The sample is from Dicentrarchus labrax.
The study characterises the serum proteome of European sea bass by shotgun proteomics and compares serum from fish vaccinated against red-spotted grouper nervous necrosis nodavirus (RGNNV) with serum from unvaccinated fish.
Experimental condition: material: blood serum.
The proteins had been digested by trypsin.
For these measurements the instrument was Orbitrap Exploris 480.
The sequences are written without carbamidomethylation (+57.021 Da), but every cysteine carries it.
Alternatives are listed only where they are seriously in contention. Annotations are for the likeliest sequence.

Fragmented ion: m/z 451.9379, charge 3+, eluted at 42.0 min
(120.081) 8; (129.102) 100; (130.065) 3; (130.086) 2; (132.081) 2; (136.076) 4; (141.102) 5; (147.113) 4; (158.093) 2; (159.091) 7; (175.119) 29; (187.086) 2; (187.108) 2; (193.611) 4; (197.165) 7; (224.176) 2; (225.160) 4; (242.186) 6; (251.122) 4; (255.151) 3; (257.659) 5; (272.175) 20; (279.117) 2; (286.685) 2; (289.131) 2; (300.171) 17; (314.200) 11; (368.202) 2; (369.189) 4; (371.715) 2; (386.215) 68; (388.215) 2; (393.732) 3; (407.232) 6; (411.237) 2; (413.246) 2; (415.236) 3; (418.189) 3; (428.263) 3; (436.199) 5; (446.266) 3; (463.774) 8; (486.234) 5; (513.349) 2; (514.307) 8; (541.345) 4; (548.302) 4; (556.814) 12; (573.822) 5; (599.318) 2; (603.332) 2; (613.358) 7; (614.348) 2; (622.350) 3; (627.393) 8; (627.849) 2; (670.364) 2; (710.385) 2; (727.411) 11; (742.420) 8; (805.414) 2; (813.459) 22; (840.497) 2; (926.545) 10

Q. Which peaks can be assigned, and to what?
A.
- 158.09: y1-NH3
- 159.09: immonium W
- 175.12: y1
- 193.61: y3^2+
- 224.18: b2-H2O
- 225.16: b2-NH3
- 242.19: b2
- 257.66: y4^2+
- 272.18: int(LW-CO)
- 300.17: int(LW)
- 314.20: y5^2+
- 368.20: y3-H2O
- 369.19: y3-NH3
- 371.72: y6^2+
- 386.22: y3
- 407.23: y7^2+
- 411.24: b3-NH3
- 428.26: b3
- 446.27: precursor-NH3^3+
- 463.77: y8^2+
- 486.23: int(WIAD)
- 514.31: y4
- 541.35: b4
- 548.30: y9-NH3^2+
- 556.81: y9^2+
- 613.36: y10^2+
- 627.39: y5
- 710.39: b6-NH3
- 727.41: b6
- 742.42: y6
- 813.46: y7
- 840.50: b7
- 926.55: y8

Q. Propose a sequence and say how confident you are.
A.
  KLWIADLKPNR	0.99

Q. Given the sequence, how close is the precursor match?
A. The calculated value is m/z 451.9382, and the resulting error is -0.7 ppm.

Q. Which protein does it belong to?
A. Beta-2-glycoprotein 1 (LOC127354283, A0A8C4HII0), residues 281 to 291.